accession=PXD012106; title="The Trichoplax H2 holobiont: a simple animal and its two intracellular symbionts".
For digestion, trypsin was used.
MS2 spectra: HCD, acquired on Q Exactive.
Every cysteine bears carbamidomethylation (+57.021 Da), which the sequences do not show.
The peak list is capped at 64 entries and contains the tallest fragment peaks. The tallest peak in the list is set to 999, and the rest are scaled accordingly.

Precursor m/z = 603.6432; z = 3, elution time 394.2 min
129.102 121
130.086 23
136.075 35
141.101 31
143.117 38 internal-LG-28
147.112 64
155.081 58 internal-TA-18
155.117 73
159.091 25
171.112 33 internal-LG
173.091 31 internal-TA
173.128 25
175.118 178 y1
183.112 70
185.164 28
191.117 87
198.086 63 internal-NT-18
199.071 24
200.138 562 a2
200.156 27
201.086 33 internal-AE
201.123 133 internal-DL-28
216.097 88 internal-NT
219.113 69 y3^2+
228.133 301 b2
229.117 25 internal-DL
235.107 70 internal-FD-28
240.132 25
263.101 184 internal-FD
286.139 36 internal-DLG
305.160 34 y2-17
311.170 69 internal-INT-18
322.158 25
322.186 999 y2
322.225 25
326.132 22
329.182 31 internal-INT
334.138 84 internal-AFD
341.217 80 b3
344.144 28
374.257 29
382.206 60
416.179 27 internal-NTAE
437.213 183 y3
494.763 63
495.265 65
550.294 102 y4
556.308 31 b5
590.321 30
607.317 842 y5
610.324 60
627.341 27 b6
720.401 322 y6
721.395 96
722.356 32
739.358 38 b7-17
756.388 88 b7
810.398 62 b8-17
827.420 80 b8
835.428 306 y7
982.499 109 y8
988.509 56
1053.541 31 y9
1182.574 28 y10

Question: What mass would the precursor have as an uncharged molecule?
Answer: By the relation M = (m/z − 1.00728) × 3, M is 1807.908 Da.

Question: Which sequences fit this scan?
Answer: NIINTAEAFDLGLDFR
Probability: 99%

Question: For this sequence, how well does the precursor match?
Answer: By calculation the m/z is 603.6441, which means an error of -1.5 ppm.

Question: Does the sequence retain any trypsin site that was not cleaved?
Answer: None were missed.

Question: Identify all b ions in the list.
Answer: b2, b3, b5, b6, b7 and b8.